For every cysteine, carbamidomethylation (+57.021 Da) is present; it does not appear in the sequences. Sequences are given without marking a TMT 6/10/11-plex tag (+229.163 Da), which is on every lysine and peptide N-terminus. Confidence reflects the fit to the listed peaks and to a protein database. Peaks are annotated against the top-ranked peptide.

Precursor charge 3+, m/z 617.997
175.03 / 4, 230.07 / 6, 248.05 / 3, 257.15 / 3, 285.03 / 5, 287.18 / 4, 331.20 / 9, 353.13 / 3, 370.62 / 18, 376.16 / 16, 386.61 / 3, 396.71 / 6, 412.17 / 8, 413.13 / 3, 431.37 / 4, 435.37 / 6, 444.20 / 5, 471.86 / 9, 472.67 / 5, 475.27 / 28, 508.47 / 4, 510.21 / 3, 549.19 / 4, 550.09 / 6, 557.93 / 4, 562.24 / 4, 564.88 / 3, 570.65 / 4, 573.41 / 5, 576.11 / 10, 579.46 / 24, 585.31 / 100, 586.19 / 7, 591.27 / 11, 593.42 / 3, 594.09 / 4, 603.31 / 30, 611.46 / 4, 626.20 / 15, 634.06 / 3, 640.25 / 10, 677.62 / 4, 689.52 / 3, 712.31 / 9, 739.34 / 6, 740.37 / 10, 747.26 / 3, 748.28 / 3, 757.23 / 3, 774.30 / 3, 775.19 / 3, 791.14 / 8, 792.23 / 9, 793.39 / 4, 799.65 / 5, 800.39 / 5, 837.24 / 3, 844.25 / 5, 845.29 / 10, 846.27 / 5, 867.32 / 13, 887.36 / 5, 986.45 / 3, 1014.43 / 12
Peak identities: 376.16 [y1], 475.27 [y2], 603.31 [y3], 740.37 [y4], 887.36 [y5], 444.20 [y5++], 564.88 [y7++], 331.20 [b1], 837.24 [b5], 712.31 [y10-H3PO4++], 626.20 [b4-H3PO4], 739.34 [b5-H3PO4], 867.32 [b6-H3PO4], 1014.43 [b7-H3PO4], 576.11 [b8-H3PO4++], 640.25 [b9-H3PO4++], 370.62 [y4++ or b5-H3PO4++], 585.31 [precursor-H3PO4+++]
Top candidate: TPS[Phospho]EIQFHQVK (very high, 98%)
Modified residues: phosphorylation on S3
Bonds covered: 8 of 10
Taxon: Homo sapiens
Precursor neutral mass: 1850.969 Da
Order not fixed by the main ion series: P2-E4

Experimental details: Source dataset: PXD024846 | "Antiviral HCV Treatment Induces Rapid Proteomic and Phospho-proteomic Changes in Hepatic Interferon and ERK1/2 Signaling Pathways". Source organism: Homo sapiens. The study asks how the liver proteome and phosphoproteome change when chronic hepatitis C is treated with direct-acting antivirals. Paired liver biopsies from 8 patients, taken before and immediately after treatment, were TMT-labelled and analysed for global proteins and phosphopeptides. Sample conditions: material: liver biopsy; clinical group: chronic hepatitis C virus infection; treatment: before and after direct-acting antiviral therapy mixed in TMT plex. Recorded on Orbitrap Fusion. The fragment scans are low resolution (about ±0.5 m/z).